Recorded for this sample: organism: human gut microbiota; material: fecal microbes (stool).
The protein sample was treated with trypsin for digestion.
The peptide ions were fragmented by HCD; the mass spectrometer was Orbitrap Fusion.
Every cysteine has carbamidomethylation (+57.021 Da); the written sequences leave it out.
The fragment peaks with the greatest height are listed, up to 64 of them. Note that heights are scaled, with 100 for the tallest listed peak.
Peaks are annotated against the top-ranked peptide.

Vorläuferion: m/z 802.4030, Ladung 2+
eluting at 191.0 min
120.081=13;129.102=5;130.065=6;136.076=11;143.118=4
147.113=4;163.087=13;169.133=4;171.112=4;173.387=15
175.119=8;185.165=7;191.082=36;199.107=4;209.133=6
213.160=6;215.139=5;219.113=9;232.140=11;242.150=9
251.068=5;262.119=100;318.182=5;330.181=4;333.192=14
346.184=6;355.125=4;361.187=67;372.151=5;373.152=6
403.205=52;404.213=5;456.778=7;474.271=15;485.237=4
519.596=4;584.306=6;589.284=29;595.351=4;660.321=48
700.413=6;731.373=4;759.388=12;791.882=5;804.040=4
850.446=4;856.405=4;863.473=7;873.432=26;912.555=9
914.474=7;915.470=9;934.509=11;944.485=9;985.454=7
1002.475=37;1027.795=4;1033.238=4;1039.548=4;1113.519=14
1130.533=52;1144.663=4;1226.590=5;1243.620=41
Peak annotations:
immonium F 120.081
AV-CO internal 143.118
a1 163.087
AV internal 171.112
y1 175.119
VL-CO internal 185.165
b1 191.082
VL internal 213.160
y2 232.140
LQ internal 242.150
b2 262.119
a3 333.192
y3 346.184
b3 361.187
QEN internal 372.151
y4 403.205
b4 474.271
LQEN internal 485.237
y5 589.284
y6 660.321
b6 731.373
y7 759.388
y8-NH3 856.405
y8 873.432
b8 944.485
y9-NH3 985.454
y9 1002.475
y10 1130.533
y11-NH3 1226.590
y11 1243.620
Peptide: (carb)-FAVLQENVAWGNGR, probability 0.90
PTMs: carbamylation on the N-terminus | Calculated monoisotopic mass: 1602.7903 Da | Share of listed intensity explained: 75% | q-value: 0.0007 | Observed mass: 1602.791 Da | Residues whose order the peaks leave open: none